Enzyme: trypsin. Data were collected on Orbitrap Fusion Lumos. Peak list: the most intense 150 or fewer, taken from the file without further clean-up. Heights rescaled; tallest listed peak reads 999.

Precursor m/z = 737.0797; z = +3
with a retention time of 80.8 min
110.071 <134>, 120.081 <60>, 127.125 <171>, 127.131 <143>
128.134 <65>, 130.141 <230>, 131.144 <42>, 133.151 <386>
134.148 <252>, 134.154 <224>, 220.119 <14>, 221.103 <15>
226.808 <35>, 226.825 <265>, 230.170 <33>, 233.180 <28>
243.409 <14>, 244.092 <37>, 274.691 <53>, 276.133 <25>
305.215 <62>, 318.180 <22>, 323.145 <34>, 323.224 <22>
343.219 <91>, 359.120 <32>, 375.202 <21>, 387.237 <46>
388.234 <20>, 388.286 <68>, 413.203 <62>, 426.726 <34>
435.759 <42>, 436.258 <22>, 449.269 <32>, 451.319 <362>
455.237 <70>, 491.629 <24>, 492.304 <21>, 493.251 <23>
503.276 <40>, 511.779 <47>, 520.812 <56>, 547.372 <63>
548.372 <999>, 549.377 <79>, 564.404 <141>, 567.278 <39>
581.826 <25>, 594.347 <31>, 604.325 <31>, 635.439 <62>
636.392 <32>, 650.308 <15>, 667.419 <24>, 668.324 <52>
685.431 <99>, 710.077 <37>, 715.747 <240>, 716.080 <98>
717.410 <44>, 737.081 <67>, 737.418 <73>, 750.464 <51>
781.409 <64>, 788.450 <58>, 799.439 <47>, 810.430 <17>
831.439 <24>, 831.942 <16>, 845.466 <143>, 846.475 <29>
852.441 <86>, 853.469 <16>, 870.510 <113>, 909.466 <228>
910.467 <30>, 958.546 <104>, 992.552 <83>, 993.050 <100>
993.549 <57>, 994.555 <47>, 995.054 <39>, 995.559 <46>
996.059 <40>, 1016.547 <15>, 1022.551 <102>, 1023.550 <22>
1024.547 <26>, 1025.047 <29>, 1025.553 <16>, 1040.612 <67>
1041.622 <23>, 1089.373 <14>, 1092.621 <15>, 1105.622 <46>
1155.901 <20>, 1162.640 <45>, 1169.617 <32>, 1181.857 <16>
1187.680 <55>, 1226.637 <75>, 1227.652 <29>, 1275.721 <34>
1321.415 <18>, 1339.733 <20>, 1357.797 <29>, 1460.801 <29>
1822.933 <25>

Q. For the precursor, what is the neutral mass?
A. 2208.217 Da, obtained as 3 × (m/z − 1.00728).

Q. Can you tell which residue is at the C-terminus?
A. Lysine (K)

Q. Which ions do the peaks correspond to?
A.
110.071 immonium H
120.081 immonium F
127.125 reporter ion
127.131 reporter ion
128.134 reporter ion
130.141 reporter ion
131.144 reporter ion
133.151 reporter ion
134.148 reporter ion
134.154 reporter ion
274.691 y2++
305.215 cleaved tag
318.180 GIF internal
323.145 GQH internal
343.219 y3++
375.202 GIFG internal
435.759 y5++
436.258 y5++ M+1
451.319 y1
492.304 y6++
503.276 b2-CH4SO
520.812 y7++
548.372 y2
549.377 y2 M+1
567.278 b2
594.347 y8++
604.325 b3-CH4SO
650.308 b3-H2O
667.419 y3-H2O
668.324 b3
685.431 y3
715.747 parent-CH4SO+++
716.080 parent-CH4SO+++ M+1
717.410 b4-CH4SO
737.081 parent+++
737.418 parent+++ M+1
781.409 b4
788.450 b5-CH4SO
831.439 b13++
831.942 b13++ M+1
845.466 b6-CH4SO
846.475 b6-CH4SO M+1
852.441 b5
870.510 y5
909.466 b6
910.467 b6 M+1
958.546 b7-CH4SO
994.555 a7
995.559 a7 M+1
1022.551 b7
1023.550 b7 M+1
1024.547 b7 M+2
1025.553 b7 M+3
1040.612 y7
1041.622 y7 M+1
1105.622 b8-CH4SO
1162.640 b9-CH4SO
1169.617 b8
1187.680 y8
1226.637 b9
1275.721 b10-CH4SO
1339.733 b10
1357.797 y10
1460.801 b12-CH4SO

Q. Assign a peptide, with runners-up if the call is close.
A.
  [TMTpro]-M[Oxidation]DTLAGIFGIGQHPK[TMTpro]: 0.99

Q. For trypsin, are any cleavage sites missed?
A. The peptide contains none.

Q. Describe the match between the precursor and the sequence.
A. Theory gives m/z 737.0813; the error is then -2.2 ppm.

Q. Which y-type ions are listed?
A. y1, y2, y3, y5, y6, y7, y8 and y10.